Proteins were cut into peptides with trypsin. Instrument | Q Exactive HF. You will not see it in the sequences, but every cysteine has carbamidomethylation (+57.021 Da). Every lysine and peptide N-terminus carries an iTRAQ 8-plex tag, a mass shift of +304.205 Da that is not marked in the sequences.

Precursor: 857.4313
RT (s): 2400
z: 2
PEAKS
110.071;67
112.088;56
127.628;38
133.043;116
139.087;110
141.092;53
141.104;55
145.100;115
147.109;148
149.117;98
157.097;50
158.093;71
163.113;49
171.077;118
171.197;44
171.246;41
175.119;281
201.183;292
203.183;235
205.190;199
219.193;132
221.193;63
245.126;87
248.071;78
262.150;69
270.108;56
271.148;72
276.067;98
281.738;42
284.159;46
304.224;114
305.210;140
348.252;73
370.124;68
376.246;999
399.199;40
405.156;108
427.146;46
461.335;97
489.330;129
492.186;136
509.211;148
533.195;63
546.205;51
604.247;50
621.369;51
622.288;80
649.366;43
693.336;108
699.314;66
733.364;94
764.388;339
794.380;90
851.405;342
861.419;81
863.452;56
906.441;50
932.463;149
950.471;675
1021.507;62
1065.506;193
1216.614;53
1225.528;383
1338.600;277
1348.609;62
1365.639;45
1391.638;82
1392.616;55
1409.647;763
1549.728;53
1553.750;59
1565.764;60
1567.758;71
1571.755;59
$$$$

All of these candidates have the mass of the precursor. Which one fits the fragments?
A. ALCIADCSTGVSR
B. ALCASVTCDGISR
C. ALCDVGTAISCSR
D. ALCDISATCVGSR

Option: C; peptide: ALCDVGTAISCSR. Matching the b and y ions to the spectrum gives 8 for A, 8 for B, 16 for C and 10 for D.

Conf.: 0.99
Fragment annotation:
| m/z | ion |
|---|---|
| 112.088 | Imm-R-NH3 |
| 133.043 | Imm-C(cam) |
| 157.097 | internal-VG |
| 158.093 | y1-NH3 |
| 175.119 | y1 |
| 245.126 | y2-NH3 |
| 248.071 | internal-SC |
| 262.150 | y2 |
| 305.210 | tag ion |
| 348.252 | a1 |
| 376.246 | b1 |
| 405.156 | y3-NH3 |
| 461.335 | a2 |
| 489.330 | b2 |
| 492.186 | y4-NH3 |
| 509.211 | y4 |
| 621.369 | a3 |
| 622.288 | y5 |
| 649.366 | b3 |
| 693.336 | y6 |
| 764.388 | b4 |
| 794.380 | y7 |
| 851.405 | y8 |
| 863.452 | b5 |
| 932.463 | y9-H2O |
| 950.471 | y9 |
| 1065.506 | y10 |
| 1225.528 | y11 |
| 1338.600 | y12 |